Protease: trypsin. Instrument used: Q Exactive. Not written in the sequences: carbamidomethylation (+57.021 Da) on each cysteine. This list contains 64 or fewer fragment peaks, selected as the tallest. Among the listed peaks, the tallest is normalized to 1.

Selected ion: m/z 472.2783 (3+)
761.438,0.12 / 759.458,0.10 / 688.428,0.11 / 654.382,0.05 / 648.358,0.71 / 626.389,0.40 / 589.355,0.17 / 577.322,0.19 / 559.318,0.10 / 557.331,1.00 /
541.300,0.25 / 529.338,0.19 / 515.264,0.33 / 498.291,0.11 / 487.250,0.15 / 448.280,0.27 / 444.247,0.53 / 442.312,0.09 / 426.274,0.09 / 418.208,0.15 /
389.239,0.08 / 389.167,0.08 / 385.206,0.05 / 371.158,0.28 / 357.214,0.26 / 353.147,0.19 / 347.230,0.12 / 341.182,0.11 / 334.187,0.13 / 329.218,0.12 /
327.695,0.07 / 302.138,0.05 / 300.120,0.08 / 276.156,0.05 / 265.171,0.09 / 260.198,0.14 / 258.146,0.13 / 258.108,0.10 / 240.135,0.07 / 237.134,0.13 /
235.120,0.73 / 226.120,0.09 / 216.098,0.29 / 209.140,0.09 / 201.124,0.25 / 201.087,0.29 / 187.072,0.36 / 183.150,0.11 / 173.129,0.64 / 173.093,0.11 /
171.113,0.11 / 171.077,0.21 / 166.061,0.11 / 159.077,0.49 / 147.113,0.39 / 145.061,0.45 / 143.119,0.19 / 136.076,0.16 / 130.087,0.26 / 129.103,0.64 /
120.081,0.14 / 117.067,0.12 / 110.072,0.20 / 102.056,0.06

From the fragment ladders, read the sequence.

The neutral mass is 1413.813 Da for the 3+ precursor at m/z 472.2783.

The y ions, taken from the C-terminus, build up from water plus a proton (19.018):
y1 147.113: +128.095 = K
y2 260.198: +113.085 = L/I
y3 347.230: +87.032 = S
y4 448.280: +101.050 = T
y5 577.322: +129.042 = E
y6 648.358: +71.036 = A
y7 761.438: +113.080 = L/I
MH+ minus the last y ion: 653.38 = an unresolved gap

b ladder, read from the N-terminal end, beginning with a proton (1.007):
b2 201.124: +200.117 = possibly L/I + S, or T + V (order not shown)
b3 329.218: +128.094 = K
b4 444.247: +115.029 = D
b5 557.331: +113.084 = L/I
b6 654.382: +97.051 = P

These singly charged ions give only part of the sequence: [200.117]KDLPLAETSLK. L = Leu or Ile.

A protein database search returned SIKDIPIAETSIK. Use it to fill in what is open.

200.117 Da is SI, whose residues add up to 200.116.
Total: 1413.808 Da calculated, 1413.813 Da from the precursor.

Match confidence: high, 99%
Peak annotations: 147.113 [y(1)], 260.198 [y(2)], 347.230 [y(3)], 448.280 [y(4)], 577.322 [y(5)], 648.358 [y(6)], 761.438 [y(7)], 201.124 [b(2)], 329.218 [b(3)], 444.247 [b(4)], 557.331 [b(5)], 654.382 [b(6)], 327.695 [b(6)(2+)], 129.103 [y(1)-H2O], 130.087 [y(1)-NH3], 173.129 [a(2)], 529.338 [a(5)], 626.389 [a(6)], 302.138 [internal AET], 357.214 [internal IKD], 389.167 [internal AETS], 102.056 [E immonium]
Further peaks fit a co-eluting peptide: DAAVSILEK (2+, m/z 473.27): 187.072 [b(2)], 258.108 [b(3)], 276.156 [y(2)], 389.239 [y(3)], 589.355 [y(5)], 688.428 [y(6)], 759.458 [y(7)]